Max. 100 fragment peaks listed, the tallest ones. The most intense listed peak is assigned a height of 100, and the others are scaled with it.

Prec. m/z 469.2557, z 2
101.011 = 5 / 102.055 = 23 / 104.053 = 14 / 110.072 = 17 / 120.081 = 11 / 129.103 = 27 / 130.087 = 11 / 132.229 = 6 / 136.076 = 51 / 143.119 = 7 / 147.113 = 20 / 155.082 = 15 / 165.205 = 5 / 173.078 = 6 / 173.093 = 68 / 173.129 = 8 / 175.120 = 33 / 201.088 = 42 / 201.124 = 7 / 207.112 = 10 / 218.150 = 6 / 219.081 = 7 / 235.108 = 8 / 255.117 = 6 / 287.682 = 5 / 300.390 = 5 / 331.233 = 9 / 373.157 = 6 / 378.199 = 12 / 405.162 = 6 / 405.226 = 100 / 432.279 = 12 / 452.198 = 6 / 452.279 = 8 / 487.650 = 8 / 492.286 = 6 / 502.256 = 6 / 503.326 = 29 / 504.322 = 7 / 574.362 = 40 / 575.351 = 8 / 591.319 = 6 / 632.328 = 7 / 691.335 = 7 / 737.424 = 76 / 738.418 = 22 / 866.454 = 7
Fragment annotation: 147.113 y1, 218.150 y2, 331.233 y3, 432.279 y4, 503.326 y5, 574.362 y6, 287.682 y6++, 737.424 y7, 866.454 y8, 201.088 b2, 129.103 y1-H2O, 130.087 y1-NH3, 201.124 y2-NH3, 173.093 a2, 207.112 int YA-CO, 235.108 int YA, 102.055 Imm-E, 136.076 Imm-Y
Call: AEYAATLAK (almost certain, 99%)
Elemental formula: C42H68N10O14; Precursor neutral mass: 936.497 Da; Cleavage: one end was not made by the enzyme

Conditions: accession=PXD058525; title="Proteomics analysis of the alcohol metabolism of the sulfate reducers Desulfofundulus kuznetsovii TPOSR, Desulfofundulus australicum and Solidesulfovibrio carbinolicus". Recorded for this sample: material: cells; genotype: wild type; treatment: electron donor: methanol; dose: 20 mM; medium: sulfate basal medium with cobalt and vitamin B12; time: mid-exponential phase. Protein digestion was performed with trypsin. Mass spectrometer Orbitrap Exploris 480, fragmentation HCD.